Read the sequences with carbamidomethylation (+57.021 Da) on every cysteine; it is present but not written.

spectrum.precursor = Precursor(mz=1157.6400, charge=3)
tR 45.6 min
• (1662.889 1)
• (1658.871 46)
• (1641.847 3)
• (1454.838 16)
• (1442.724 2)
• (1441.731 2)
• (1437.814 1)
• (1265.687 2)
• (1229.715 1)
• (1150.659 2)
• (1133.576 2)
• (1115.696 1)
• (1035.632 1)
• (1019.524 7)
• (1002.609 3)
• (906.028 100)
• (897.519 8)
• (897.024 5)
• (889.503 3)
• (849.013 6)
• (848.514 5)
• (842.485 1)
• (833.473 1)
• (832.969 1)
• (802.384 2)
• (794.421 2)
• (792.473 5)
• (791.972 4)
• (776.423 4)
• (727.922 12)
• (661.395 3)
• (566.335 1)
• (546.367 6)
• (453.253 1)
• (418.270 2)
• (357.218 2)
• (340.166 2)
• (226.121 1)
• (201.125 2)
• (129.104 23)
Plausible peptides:
1) [Acetyl]-GIVFCHSRRVLHRDLKPQNLLIDDKGTIK: very likely, 90%
PTMs: acetylation on the N-terminus | Molecular formula: C153H256N48O42S | Calculated mass: 3469.9092 Da | Protein: Cyclin-dependent kinase 1 (CDK1, P06493) | Residues: 115-143 | Residues the ladder does not order: G1-R13, P17-Q18, N19-L21, G26-K29
Fragment assignments:
y4	418.270
y5	546.367
y6	661.395
y7	776.423
y8	889.503
y11	1229.715
y13	1454.838
y13(2+)	727.922
y14(2+)	791.972
y15(2+)	848.514
y16(2+)	906.028
y1-18	129.104
y4-17(2+)	201.125
y13-17	1437.814
y16-18(2+)	897.024
y16-17(2+)	897.519
PQ internal	226.121
PQN internal	340.166
DLK internal	357.218
PQNL internal	453.253
PQNLL internal	566.335
y14(2+) isotope	792.473
y15(2+) isotope	849.013

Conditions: The sample under study is from Homo sapiens. The fragmentation method was HCD.